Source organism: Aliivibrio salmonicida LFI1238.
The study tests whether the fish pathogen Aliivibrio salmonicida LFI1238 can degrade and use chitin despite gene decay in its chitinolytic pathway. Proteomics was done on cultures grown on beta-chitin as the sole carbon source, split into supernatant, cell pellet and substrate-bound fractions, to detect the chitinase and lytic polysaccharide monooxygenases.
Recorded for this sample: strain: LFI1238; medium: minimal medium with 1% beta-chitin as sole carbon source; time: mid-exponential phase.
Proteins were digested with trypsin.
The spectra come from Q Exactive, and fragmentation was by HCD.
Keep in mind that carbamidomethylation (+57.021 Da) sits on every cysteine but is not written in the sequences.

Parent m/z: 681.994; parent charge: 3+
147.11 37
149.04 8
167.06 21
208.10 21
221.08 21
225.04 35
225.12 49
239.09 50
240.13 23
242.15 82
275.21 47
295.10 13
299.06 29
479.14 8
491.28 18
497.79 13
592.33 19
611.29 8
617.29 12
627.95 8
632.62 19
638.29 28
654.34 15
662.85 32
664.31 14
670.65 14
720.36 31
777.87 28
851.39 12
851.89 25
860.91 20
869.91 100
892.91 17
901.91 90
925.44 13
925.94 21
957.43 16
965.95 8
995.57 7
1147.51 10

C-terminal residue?
Lysine (K).

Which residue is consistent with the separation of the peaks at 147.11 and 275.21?
The peaks are 128.10 apart, matching lysine (K) with residue mass 128.09.

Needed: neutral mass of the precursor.
2042.960 Da, the result of (m/z minus 1.00728) times 3.

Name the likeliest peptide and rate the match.
IQTM[Oxidation]DDQSDRFVTSEKK (confidence 99%)

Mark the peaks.
147.11 is y1 | 275.21 is y2 | 491.28 is y4 | 592.33 is y5 | 497.79 is y8++ | 662.85 is y11++ | 720.36 is y12++ | 777.87 is y13++ | 851.39 is y14++ | 901.91 is y15++ | 965.95 is y16++ | 242.15 is b2 | 654.34 is y11-NH3++ | 869.91 is y15-CH4SO++ | 892.91 is y15-H2O++ | 957.43 is y16-NH3++ | 225.12 is b2-NH3 | 479.14 is TM[Oxidation]DD internal

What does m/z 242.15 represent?
The signal at m/z 242.15 corresponds to b2, namely the first 2 residues (IQ), charge 1+.